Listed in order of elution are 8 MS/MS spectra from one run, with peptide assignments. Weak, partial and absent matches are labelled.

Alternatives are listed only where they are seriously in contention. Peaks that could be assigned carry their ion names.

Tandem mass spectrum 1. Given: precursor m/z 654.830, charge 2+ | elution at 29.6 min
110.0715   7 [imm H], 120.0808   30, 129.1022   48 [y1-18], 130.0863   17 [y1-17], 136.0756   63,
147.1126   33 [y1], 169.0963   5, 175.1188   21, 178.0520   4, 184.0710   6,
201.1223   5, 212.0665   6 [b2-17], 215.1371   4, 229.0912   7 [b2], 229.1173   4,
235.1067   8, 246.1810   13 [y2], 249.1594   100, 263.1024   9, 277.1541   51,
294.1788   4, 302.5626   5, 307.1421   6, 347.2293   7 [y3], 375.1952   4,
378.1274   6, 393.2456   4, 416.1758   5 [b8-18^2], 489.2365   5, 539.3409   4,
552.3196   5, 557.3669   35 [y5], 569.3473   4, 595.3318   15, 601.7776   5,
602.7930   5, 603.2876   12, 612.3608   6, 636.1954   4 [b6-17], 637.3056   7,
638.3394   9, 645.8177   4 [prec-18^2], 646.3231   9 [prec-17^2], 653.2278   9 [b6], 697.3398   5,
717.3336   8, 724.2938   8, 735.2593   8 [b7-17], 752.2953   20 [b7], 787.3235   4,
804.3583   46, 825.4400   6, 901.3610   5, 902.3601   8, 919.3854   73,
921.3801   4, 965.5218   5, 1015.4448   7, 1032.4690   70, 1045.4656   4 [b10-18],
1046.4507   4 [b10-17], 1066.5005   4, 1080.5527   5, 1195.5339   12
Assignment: NNN[+0.9840]GDHVPLTVK
Reliability: 0.90
Formula: C55H89N17O20
Organism: Tenebrio molitor

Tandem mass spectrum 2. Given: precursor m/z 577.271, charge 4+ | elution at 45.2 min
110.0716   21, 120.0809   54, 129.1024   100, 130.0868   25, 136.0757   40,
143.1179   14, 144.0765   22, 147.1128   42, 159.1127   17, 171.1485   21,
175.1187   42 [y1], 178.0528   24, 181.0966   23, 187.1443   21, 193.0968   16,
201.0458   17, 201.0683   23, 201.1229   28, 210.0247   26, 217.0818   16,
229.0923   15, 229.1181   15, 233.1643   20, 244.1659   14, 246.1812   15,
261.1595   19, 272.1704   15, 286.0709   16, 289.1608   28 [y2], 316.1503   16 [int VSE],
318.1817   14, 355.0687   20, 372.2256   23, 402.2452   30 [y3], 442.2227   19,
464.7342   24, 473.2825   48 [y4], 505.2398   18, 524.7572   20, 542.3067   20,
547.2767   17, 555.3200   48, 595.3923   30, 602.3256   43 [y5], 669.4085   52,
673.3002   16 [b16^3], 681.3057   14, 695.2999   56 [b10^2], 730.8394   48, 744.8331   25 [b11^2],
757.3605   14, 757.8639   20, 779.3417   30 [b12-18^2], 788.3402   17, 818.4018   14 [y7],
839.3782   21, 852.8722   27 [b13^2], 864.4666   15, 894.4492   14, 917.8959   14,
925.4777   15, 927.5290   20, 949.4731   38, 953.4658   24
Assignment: [+57.0215]-WREEC[+57.0215]RQETGVSEEAINR
Reliability: 0.20
Not ruled out: WREEC[+57.0215]RQE[+57.0215]TGVSEEAINR (0.05); WREE[+57.0215]C[+57.0215]RQETGVSEEAINR (0.05); WRE[+57.0215]EC[+57.0215]RQETGVSEEAINR (0.05)

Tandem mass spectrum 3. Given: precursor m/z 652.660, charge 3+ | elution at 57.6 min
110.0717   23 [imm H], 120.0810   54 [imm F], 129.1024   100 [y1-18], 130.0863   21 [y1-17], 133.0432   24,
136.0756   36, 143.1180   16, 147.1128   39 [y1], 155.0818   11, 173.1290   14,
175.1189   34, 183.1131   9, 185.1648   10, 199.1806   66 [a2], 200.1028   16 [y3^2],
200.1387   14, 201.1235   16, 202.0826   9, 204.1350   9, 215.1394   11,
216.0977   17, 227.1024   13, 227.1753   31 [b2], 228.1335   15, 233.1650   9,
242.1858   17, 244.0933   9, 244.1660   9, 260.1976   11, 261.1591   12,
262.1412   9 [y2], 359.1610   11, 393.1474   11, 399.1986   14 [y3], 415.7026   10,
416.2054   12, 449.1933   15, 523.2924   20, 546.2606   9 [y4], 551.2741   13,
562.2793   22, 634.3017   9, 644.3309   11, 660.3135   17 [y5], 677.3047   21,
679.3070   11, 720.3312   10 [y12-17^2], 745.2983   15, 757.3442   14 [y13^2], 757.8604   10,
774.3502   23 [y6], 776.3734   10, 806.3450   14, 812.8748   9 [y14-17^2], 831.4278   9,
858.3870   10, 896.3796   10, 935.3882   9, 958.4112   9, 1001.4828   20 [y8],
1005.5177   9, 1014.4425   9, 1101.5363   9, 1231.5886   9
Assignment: LLSQGPETQNLNNFHDK at M+1
Reliability: 0.99
Formula: C84H131N25O29

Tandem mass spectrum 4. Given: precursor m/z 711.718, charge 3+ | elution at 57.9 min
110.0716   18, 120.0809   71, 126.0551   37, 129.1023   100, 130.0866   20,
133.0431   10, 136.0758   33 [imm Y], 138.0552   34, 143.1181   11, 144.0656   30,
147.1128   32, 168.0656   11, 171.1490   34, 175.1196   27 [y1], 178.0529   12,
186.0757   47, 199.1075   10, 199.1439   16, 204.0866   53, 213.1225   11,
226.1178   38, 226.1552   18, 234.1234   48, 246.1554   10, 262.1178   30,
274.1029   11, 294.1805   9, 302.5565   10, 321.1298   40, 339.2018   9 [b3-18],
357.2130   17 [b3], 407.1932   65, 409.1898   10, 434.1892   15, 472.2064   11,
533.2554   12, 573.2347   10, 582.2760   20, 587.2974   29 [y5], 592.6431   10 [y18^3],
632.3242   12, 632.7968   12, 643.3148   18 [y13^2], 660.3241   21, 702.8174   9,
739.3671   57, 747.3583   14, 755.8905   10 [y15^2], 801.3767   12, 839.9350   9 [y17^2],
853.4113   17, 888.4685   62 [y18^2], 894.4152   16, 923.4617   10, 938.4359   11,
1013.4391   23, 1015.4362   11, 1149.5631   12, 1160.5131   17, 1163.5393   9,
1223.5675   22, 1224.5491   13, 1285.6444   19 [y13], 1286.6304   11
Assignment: KVEPPAPKPGPGGAYVPPSMR at M+1
Reliability: 0.90
Formula: C97H154N26O26S
Organism: Tenebrio molitor

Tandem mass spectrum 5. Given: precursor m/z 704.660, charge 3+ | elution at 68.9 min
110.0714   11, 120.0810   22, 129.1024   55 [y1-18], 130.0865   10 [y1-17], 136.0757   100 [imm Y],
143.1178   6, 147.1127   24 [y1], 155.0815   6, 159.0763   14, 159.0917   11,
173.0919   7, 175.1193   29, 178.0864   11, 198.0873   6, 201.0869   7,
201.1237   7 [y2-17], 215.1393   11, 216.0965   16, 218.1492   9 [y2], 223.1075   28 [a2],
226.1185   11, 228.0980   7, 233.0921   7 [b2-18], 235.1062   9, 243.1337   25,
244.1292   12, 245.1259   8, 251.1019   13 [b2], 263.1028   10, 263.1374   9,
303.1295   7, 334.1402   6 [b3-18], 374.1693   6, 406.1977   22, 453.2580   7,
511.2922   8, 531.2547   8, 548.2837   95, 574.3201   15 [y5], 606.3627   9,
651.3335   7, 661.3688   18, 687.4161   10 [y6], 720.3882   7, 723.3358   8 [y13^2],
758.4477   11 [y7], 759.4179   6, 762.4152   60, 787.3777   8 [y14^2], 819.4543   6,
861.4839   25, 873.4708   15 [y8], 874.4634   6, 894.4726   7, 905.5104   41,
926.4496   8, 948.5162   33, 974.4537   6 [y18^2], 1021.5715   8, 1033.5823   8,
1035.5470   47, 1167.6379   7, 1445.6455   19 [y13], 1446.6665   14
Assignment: YSTADKPEDC[+57.0215]ADAINELAK at M+1
Reliability: 0.99
Formula: C88H139N23O35S
Organism: Tenebrio molitor

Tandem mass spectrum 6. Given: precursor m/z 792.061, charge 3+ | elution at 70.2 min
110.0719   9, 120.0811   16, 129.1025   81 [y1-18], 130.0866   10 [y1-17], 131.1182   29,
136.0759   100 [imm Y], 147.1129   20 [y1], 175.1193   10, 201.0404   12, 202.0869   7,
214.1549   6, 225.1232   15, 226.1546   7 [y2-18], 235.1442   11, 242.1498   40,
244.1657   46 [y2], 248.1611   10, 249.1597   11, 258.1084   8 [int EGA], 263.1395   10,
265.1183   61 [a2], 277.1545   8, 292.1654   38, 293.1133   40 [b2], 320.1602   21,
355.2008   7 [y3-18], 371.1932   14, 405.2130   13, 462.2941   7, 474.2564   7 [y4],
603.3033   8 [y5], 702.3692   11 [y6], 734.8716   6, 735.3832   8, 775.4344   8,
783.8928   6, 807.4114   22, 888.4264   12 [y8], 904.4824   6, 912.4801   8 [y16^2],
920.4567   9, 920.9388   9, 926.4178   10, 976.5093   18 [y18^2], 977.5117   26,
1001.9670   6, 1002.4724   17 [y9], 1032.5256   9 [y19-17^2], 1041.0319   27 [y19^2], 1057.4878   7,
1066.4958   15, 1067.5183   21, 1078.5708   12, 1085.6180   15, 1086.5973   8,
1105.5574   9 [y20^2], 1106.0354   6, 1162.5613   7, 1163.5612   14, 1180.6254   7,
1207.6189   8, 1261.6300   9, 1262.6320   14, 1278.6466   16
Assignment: YEEGAVRPLINENGEVETEPK at M+1
Reliability: 0.99
Formula: C102H161N27O38
Organism: Tenebrio molitor

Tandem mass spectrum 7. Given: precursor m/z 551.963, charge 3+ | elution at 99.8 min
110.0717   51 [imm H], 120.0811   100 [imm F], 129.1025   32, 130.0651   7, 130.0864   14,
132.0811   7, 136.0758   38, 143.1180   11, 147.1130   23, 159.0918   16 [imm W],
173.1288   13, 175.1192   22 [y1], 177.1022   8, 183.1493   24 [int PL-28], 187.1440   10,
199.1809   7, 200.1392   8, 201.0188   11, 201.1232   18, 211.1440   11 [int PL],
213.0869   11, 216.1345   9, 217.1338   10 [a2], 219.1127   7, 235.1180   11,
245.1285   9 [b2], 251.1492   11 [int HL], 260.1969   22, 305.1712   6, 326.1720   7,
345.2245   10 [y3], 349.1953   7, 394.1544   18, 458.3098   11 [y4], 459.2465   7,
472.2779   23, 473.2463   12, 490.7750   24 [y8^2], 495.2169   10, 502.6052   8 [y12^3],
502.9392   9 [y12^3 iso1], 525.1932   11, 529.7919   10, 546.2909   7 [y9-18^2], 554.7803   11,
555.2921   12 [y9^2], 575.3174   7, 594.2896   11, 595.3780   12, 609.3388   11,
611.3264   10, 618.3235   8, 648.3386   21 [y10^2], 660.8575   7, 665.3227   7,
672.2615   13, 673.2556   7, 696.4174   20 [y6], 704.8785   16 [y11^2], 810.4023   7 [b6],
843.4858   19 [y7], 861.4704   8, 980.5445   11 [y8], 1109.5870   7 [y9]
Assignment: FPLWEHFTHLVAR at M+1
Reliability: 0.99
Formula: C81H113N21O17
Organism: Tenebrio molitor

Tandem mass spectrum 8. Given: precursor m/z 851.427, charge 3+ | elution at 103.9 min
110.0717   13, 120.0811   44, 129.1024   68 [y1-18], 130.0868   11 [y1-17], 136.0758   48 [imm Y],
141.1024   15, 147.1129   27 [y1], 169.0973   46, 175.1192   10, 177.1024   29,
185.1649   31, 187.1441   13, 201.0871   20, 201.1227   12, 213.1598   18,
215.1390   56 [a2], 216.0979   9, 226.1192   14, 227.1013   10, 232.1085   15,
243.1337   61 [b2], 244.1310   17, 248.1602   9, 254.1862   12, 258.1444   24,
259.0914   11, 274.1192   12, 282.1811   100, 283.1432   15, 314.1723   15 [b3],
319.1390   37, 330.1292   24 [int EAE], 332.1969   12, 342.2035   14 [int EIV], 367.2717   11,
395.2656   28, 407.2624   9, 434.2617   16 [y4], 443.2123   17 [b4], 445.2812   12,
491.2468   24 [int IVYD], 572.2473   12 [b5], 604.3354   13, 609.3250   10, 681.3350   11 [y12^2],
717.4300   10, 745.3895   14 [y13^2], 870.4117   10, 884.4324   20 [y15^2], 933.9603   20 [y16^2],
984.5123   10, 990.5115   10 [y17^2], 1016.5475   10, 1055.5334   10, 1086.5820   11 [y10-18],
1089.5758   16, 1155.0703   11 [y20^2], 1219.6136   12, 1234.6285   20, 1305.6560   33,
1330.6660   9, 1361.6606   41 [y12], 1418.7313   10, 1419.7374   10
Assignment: LEAEEIVYDKPC[+57.0215]DAEELISTVK at M+1
Reliability: 0.90
Formula: C111H179N25O41S
Organism: Tenebrio molitor

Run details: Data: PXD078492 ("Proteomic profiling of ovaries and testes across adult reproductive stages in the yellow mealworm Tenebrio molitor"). The biological source of the sample is Tenebrio molitor. The study profiles the proteomes of adult yellow mealworm gonads to follow reproductive ageing. Ovaries and testes were taken from one eclosion cohort at 1, 20 and 50 days after eclosion: newly emerged adults, peak oviposition and post-peak. Recorded for this sample: material: ovary; time: 1 days post-eclosion. The proteins had been digested by trypsin. Fragment spectra were generated by HCD and measured on Q Exactive HF.